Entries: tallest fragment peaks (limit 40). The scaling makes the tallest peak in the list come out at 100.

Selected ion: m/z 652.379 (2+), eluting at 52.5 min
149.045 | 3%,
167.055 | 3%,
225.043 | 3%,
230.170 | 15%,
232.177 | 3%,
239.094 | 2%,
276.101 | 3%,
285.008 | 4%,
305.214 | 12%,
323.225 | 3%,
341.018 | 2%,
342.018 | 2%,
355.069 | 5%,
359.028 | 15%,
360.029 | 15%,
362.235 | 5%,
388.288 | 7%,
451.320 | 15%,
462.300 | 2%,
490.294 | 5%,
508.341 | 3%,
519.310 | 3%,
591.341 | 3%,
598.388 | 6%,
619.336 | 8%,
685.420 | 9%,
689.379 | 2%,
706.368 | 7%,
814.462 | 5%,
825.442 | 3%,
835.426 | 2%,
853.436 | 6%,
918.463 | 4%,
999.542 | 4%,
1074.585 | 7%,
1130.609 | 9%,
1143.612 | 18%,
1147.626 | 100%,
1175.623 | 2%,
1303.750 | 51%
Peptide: [+304.2071]-GGAYAEK[+304.2071]
Reliability: 0.35
Other candidates: [+304.2071]-GGYAAEK[+304.2071], 0.35
Neutral mass: 1302.743 Da
Labelled peaks, taking the likeliest candidate:
305.214: cleaved tag
362.235: b1
451.320: y1
462.300: a3
490.294: b3
814.462: y4
825.442: a6
835.426: b6-H2O
853.436: b6
1303.750: precursor

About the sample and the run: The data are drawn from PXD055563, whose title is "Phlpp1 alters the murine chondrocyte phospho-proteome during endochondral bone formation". Derived from Mus musculus. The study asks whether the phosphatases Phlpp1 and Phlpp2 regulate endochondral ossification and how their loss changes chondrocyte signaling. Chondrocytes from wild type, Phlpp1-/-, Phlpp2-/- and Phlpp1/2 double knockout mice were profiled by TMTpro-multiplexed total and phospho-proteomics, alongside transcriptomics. Sample details: material: chondrocytes; extract: phosphopeptide enriched (Fe-NTA); fraction: 04. Digestion enzyme: trypsin. Instrument used: Orbitrap Fusion Lumos.